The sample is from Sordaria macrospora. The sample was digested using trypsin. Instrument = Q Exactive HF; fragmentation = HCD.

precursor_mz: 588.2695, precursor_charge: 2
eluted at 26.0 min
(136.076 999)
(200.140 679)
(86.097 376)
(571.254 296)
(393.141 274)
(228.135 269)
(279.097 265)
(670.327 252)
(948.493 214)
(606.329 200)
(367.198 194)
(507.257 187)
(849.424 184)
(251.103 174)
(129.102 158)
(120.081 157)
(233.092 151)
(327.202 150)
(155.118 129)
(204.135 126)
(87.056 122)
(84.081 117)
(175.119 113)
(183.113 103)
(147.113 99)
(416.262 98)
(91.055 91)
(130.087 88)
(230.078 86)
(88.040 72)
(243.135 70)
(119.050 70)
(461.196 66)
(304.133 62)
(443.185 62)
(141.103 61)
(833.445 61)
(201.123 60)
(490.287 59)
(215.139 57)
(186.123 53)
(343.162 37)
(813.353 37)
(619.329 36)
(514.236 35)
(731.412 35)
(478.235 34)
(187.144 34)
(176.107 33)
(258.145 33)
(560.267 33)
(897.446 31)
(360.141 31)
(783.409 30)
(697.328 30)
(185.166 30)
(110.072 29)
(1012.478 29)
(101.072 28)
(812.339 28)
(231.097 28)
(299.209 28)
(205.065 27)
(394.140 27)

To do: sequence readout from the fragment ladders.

Charge 2+ and m/z 588.2695 put the neutral mass of the precursor at 1174.524 Da.

The y ions, taken from the C-terminus, build up from water plus a proton (19.018):
y1 147.113: +128.095 = K
y2 204.135: +57.022 = G
y3 367.198: +163.063 = Y
y4 514.236: +147.038 = M(+15.99)
y5 571.254: +57.018 = G
y6 670.327: +99.073 = V
y7 783.409: +113.082 = L/I
y8 897.446: +114.037 = N
y9 1012.478: +115.032 = D
Last y ion to whole peptide (MH+): 163.05 = Y

The b ladder begins at 1.007 (a proton) and is read from the N-terminus:
b2 279.097: +278.090 = a mass that would fit D + Y, or F + M, or M + M(+15.99)
b3 393.141: +114.044 = N

Matched peptide: YDNLVGM(ox)YGK. Calculated mass: 1174.533 Da. The ladders do not distinguish L from I.

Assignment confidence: good
Assignments:
84.08: immonium K-NH3
86.10: immonium L/I
87.06: immonium N
88.04: immonium D
129.10: y1-H2O
130.09: y1-NH3
136.08: immonium Y
147.11: y1
186.12: y2-H2O
204.14: y2
205.07: internal-GM(ox)
230.08: internal-DN
251.10: a2
279.10: b2
304.13: internal-VGM(ox)
343.16: internal-DNL
367.20: y3
393.14: b3
507.26: y5-CH4SO
514.24: y4
571.25: y5
606.33: y6-CH4SO
670.33: y6
783.41: y7
897.45: y8
1012.48: y9
Likely interfering peptide: NLVTEETLEK (2+, m/z 588.32): b2 228.14, b3 327.20, y4 490.29, y5 619.33, y7 849.42, y8 948.49